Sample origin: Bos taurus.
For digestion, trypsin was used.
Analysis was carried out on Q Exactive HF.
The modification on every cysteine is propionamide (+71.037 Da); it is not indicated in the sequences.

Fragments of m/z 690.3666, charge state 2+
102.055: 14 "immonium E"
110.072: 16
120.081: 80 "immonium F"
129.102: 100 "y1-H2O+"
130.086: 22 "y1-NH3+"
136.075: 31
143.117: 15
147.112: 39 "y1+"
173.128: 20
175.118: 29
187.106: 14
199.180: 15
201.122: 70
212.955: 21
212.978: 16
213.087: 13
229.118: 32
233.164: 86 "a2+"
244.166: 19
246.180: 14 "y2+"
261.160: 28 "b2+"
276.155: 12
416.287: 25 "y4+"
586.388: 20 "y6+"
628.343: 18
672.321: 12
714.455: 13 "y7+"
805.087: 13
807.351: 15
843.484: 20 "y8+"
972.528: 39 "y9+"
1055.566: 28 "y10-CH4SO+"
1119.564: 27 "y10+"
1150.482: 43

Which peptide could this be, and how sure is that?
FIM[Oxidation]EEQGLGLVK - 0.99